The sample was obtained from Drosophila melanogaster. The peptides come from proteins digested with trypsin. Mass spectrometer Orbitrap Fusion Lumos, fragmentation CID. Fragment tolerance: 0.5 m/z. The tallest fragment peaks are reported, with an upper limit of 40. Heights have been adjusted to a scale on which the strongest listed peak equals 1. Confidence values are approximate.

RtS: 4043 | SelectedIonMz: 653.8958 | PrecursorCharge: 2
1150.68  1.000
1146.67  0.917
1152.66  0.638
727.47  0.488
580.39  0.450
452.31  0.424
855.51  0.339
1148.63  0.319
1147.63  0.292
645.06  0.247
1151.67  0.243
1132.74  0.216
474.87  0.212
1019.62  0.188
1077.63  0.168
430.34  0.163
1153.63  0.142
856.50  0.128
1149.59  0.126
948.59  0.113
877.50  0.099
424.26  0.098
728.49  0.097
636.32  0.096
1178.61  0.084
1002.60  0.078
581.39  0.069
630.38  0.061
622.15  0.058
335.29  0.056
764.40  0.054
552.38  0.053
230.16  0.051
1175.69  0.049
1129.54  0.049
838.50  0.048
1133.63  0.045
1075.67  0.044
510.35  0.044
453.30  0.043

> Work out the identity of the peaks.
424.26 a1+, 430.34 y4+, 452.31 b1+, 453.30 b1+ isotope, 552.38 a2+, 580.39 b2+, 581.39 b2+ isotope, 630.38 y6+, 645.06 p-H2O++, 727.47 y7+, 728.49 y7+ isotope, 764.40 b4+, 838.50 y8-NH3+, 855.51 y8+, 856.50 y8+ isotope, 877.50 b5+, 948.59 b6+, 1002.60 b7-NH3+, 1019.62 b7+, 1132.74 b8+, 1133.63 b8+ isotope

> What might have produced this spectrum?
1) [TMTpro]-FQPSLAAIR	0.99

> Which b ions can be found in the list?
b1, b2, b4, b5, b6, b7 and b8.

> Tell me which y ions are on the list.
y4, y6, y7 and y8.